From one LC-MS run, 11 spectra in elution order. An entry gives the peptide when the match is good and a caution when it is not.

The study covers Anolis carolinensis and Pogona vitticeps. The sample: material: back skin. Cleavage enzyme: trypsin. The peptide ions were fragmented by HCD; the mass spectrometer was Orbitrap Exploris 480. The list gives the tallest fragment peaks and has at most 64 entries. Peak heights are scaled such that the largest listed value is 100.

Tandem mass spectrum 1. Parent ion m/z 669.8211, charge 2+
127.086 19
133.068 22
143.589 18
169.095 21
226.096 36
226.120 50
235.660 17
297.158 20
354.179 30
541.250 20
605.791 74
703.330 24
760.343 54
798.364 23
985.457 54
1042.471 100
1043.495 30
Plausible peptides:
- AGPAGPQGPSGEEGK (90%)
Species: Pogona vitticeps
Neutral mass: 1337.628 Da
Specificity: one end was not made by the enzyme
Explained peaks:
226.120: b3
297.158: b4
354.179: b5
605.791: y13++
703.330: y7
760.343: y8
985.457: y10

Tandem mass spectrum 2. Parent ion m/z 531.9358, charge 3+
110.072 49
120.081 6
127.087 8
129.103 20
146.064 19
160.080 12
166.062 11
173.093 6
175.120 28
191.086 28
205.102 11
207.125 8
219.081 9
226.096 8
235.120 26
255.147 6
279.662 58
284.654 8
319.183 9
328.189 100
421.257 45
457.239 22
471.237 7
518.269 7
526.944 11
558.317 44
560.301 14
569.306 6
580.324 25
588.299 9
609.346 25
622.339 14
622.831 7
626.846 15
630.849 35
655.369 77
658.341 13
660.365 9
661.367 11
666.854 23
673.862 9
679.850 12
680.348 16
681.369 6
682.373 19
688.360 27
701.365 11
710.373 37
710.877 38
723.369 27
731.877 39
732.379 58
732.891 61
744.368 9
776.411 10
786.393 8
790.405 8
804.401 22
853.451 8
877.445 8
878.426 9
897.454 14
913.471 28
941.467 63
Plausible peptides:
- MSDTGK[Carbamyl]TLMRGTPR (35%)
Neutral mass: 1592.786 Da
Explained peaks:
175.120: y1
191.086: a2
219.081: b2
255.147: y2-NH3
580.324: y10++
622.339: y11-NH3++
630.849: y11++
679.850: y12-NH3++
680.348: y12-NH3++ M+1
688.360: y12++
723.369: y13-NH3++
731.877: y13++
732.379: y13++ M+1

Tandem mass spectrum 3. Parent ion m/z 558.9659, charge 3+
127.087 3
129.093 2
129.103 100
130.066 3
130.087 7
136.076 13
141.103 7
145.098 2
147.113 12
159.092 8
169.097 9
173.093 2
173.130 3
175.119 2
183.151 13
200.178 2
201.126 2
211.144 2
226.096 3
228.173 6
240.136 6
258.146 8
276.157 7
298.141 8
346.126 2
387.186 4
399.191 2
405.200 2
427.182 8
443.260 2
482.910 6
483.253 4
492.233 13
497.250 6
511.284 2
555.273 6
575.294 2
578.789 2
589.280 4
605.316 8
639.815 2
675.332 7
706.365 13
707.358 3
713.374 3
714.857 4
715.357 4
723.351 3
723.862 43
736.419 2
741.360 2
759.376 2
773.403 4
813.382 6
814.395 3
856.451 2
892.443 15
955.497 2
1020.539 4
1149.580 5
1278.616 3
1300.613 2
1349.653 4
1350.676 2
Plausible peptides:
- KVPAEEKWTISEEK as its M+1 isotope (99%)
Species: Pogona vitticeps
Neutral mass: 1673.876 Da (M+1 peak)
Explained peaks:
129.103: y1-H2O
130.066: y2-NH3++
130.087: y1-NH3
141.103: PA-CO internal
147.113: y1
159.092: imm. W
169.097: PA internal
173.130: IS-CO internal
200.178: a2
201.126: IS internal
211.144: b2-NH3
228.173: b2
258.146: y2-H2O
276.157: y2
298.141: PAE internal
346.126: SEE internal
387.186: y3-H2O
405.200: y3
427.182: PAEE internal
482.910: y12+++
492.233: y4
575.294: y9++
605.316: y5
639.815: y10++
675.332: y11++
706.365: y6
714.857: y12-H2O++
715.357: y12-H2O++ M+1
723.862: y12++
741.360: PAEEKW internal
773.403: y13++
892.443: y7
1020.539: y8
1149.580: y9
1278.616: y10
1349.653: y11

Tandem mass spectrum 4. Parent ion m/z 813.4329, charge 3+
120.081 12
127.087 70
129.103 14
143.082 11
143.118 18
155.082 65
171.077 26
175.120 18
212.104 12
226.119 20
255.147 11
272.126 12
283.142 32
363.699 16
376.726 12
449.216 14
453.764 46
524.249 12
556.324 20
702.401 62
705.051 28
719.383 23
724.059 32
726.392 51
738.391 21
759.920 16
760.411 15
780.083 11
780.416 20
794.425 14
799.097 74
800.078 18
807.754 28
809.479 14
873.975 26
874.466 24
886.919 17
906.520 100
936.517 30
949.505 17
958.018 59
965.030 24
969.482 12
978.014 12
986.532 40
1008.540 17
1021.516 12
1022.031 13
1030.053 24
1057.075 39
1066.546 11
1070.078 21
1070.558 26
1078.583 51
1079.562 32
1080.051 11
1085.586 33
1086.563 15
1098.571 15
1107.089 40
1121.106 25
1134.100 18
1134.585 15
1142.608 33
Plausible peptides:
- GPAGPSGPAGK[Carbamyl]DGRNGLPGPVGPAGVR (90%)
Neutral mass: 2437.277 Da
Explained peaks:
127.087: a2
155.082: b2
175.120: y1
226.119: b3
255.147: a4
283.142: b4
376.726: y8++
449.216: b6-H2O
453.764: y10++
524.249: b7
556.324: y6
702.401: y15++
738.391: y24+++
759.920: y16++
794.425: y26+++
807.754: precursor-NH3+++
873.975: y18++
906.520: y10
949.505: y20-NH3++
958.018: y20++
978.014: y21-NH3++
986.532: y21++
1030.053: y22++
1078.583: y23++
1098.571: y24-NH3++
1107.089: y24++
1134.100: y25-NH3++
1142.608: y25++

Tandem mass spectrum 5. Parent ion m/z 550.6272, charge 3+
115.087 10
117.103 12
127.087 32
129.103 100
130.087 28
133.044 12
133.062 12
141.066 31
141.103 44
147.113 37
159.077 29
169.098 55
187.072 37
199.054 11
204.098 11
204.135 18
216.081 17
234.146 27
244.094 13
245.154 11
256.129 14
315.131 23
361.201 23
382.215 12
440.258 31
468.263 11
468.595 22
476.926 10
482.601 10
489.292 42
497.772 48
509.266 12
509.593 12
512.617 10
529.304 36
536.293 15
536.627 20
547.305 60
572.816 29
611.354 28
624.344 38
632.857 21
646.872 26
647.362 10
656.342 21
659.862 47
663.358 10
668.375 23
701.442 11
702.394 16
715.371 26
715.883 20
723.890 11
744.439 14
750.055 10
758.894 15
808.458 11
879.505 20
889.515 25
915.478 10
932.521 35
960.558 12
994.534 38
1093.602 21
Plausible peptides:
- ADQAK[Carbamyl]VDAFRASLSK (90%)
Species: Pogona vitticeps
Neutral mass: 1648.860 Da
Explained peaks:
129.103: y1-H2O
130.087: y1-NH3
147.113: y1
159.077: a2
187.072: b2
234.146: y2
315.131: b3
440.258: y8++
497.772: y9++
547.305: y10++
624.344: y11-NH3++
632.857: y11++
656.342: b6
659.862: y12-NH3++
668.375: y12++
723.890: y13-NH3++
879.505: y8
994.534: y9
1093.602: y10

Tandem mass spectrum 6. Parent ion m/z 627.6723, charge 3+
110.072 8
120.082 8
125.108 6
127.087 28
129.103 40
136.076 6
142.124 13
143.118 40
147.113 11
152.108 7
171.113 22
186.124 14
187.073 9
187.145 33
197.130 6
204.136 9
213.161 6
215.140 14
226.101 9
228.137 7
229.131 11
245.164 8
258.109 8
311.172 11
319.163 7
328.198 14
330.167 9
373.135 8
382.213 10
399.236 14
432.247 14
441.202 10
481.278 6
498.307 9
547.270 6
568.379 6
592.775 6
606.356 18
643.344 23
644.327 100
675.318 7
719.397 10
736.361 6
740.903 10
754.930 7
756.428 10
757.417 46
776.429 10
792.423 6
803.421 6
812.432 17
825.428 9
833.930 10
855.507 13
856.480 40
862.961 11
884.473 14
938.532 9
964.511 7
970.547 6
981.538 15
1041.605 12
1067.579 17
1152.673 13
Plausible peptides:
- LTDAGEVTLTAKDFK[Carbamyl]TK (30%)
- LTDAGEVTLTAK[Carbamyl]DFKTK (10%)
Neutral mass: 1879.995 Da
Explained peaks, assuming the first:
120.082: imm. F
129.103: y1-H2O
147.113: y1
187.145: a2
197.130: b2-H2O
215.140: b2
330.167: b3
740.903: y13++
776.429: y14++
792.423: y6-NH3
825.428: y15-NH3++
833.930: y15++
884.473: y16++
964.511: y8-NH3
981.538: y8

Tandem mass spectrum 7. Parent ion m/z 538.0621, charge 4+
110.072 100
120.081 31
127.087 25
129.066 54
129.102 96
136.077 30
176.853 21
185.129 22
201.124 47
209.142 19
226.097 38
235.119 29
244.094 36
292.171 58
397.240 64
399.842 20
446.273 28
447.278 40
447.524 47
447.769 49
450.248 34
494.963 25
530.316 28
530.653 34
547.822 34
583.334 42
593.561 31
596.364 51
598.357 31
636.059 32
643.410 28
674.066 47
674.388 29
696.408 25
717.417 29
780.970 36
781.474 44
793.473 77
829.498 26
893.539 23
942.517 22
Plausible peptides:
- GADLNVKDKLLSTPLHVATR as its M+1 isotope (90%)
Species: Pogona vitticeps
Neutral mass: 2148.219 Da (M+1 peak)
Explained peaks:
110.072: imm. H
129.066: b2
201.124: LS internal
244.094: b3
292.171: y5++
397.240: y7++
446.273: y4
447.278: PLHV internal
447.769: y8++
547.822: y10++
583.334: y5
674.066: y18+++
717.417: y13-NH3++
780.970: y14-H2O++
781.474: y14-H2O++ M+1
793.473: y7

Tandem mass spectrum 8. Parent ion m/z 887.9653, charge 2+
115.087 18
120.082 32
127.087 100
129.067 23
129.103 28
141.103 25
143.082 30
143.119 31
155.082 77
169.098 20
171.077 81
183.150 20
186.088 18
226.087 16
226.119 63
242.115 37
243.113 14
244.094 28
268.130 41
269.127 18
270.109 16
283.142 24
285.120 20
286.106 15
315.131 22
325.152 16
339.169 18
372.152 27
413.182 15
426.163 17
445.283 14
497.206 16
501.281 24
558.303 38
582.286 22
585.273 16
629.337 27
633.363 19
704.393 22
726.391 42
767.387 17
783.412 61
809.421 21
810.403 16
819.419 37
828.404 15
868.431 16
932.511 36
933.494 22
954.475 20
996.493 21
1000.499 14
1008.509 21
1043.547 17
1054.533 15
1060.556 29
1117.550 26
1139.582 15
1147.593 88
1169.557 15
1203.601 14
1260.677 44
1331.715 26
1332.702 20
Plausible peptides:
- AGAN[Deamidated]EALSQIDASTLGQK (50%)
- AGANEALSQIDASTLGQK as its M+1 isotope (40%)
Species: Pogona vitticeps
Neutral mass: 1773.916 Da
Explained peaks, assuming the first:
129.067: b2
129.103: y1-H2O
244.094: GAN[Deamidated] internal
315.131: b4
426.163: b5-H2O
445.283: y4
497.206: b6-H2O
633.363: y6
704.393: y7
819.419: y8
932.511: y9
1043.547: y10-NH3
1060.556: y10
1147.593: y11
1260.677: y12
1331.715: y13

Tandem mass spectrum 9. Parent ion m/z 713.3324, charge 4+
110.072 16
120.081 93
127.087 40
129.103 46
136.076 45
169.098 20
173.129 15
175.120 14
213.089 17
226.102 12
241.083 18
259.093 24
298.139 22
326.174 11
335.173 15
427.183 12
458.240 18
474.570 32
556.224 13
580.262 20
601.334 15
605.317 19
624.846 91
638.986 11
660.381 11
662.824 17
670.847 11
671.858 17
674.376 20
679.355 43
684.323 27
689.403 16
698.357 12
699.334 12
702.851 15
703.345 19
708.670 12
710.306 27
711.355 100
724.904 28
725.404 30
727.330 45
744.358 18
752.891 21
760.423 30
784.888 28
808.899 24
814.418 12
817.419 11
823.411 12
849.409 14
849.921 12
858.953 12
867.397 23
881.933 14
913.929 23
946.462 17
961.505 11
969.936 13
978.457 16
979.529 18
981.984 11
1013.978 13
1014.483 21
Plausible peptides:
- YK[Carbamyl]MNFPAEEEFPDLTKHNNHM[Oxidation]AK (70%)
- [Carbamyl]-YKMNFPAEEEFPDLTKHNNHM[Oxidation]AK (15%)
Species: Pogona vitticeps
Neutral mass: 2849.300 Da
Explained peaks, assuming the first:
110.072: imm. H
120.081: imm. F
129.103: y1-H2O
136.076: imm. Y
298.139: PAE internal
326.174: PDL internal
335.173: b2
427.183: PAEE internal
474.570: y12+++
580.262: b4
605.317: y10++
662.824: y11++
679.355: y12-CH4SO++
699.334: a5
702.851: y12-NH3++
708.670: y18+++
710.306: b5-NH3
711.355: y12++
727.330: b5
752.891: y13-CH4SO++
784.888: y13++
849.409: y14++
867.397: y7
881.933: y15-CH4SO++
913.929: y15++
946.462: y16-CH4SO++
969.936: y16-NH3++
978.457: y16++
1013.978: y17++
1014.483: y17++ M+1

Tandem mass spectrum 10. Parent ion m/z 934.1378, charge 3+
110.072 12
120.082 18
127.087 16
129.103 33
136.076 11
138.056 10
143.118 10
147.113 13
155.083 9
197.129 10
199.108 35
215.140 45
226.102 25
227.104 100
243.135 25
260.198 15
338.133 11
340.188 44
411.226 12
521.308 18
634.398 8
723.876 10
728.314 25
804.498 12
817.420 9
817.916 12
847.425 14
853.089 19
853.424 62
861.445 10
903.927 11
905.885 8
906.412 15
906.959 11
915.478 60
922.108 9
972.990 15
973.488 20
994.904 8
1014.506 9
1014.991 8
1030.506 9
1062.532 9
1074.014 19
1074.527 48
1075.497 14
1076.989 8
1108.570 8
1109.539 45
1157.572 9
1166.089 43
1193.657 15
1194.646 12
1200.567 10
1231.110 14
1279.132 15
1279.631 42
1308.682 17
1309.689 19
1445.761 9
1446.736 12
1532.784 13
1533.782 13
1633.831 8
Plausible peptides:
- IEPELASDDPVTSHDSSTNGLINFIK as its M+1 isotope (99%)
Species: Pogona vitticeps
Neutral mass: 2799.392 Da (M+1 peak)
Explained peaks:
110.072: imm. H
120.082: imm. F
129.103: y1-H2O
147.113: y1
197.129: PV internal
199.108: EP-CO internal
215.140: a2
227.104: EP internal
243.135: b2
260.198: y2
340.188: b3
411.226: PELA internal
521.308: y4
634.398: y5
804.498: y7
817.420: y15++
817.916: y15++ M+1
853.089: y24+++
853.424: y24+++ M+1
906.959: y17-NH3++
915.478: y17++
972.990: y18++
973.488: y18++ M+1
1030.506: y19++
1074.014: y20++
1109.539: y21++
1157.572: y22-NH3++
1166.089: y22++
1193.657: y11
1279.132: y24++
1279.631: y24++ M+1
1308.682: y12
1309.689: y12 M+1
1445.761: y13
1532.784: y14
1533.782: y14 M+1
1633.831: y15

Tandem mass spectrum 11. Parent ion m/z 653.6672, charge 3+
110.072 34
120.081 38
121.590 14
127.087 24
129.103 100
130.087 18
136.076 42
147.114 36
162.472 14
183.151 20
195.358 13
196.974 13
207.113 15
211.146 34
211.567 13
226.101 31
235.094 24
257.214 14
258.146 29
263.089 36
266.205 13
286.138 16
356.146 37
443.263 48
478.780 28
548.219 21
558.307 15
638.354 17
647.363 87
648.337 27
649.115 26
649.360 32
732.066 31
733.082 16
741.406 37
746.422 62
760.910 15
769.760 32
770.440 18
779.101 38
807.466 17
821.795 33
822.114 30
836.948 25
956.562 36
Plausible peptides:
- MMVADVPEEPLVGFPAQK as its M+1 isotope (90%)
Species: Pogona vitticeps
Neutral mass: 1957.980 Da (M+1 peak)
Explained peaks:
120.081: imm. F
129.103: y1-H2O
130.087: y1-NH3
147.114: y1
235.094: a2
258.146: y2-NH3
263.089: b2
286.138: VAD internal
356.146: PEE internal
443.263: y4
478.780: y9++
548.219: b5
647.363: y6
746.422: y7
956.562: y9